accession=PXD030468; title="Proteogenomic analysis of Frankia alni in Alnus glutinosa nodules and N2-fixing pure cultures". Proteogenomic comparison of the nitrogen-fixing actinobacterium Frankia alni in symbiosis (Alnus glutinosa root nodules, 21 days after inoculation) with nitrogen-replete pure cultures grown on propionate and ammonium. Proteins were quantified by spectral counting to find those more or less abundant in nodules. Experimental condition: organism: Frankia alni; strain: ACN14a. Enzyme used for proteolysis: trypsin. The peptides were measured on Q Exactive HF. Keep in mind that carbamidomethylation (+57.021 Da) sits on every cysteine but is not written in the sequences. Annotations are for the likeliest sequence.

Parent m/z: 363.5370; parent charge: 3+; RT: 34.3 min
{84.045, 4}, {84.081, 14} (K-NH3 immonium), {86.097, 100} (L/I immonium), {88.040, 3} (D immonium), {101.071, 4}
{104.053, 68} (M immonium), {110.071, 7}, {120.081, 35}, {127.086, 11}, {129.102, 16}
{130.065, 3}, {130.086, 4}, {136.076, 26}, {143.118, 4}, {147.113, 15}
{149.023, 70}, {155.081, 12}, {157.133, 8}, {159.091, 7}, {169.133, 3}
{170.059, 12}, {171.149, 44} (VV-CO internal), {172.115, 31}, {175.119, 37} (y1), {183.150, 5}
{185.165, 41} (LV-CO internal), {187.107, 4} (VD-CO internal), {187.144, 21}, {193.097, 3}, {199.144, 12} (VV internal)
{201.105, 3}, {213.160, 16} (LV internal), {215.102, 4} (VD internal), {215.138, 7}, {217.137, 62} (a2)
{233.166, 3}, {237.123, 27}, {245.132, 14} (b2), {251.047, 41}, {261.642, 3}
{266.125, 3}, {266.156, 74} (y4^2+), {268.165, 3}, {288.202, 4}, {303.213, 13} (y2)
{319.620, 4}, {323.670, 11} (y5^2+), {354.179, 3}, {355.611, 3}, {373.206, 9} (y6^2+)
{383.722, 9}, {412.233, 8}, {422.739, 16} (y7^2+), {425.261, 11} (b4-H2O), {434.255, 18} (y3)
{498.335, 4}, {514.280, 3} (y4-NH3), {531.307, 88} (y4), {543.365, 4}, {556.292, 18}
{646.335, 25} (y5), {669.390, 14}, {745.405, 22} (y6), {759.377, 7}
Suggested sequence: MLVVDPMKR, probability 0.99
Elemental formula: C47H85N13O12S2; Monoisotopic mass: 1087.5882 Da; Cleavages seen: 7 of 8; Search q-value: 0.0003; Neutral mass: 1087.589 Da; Order not fixed by the main ion series: M1-L2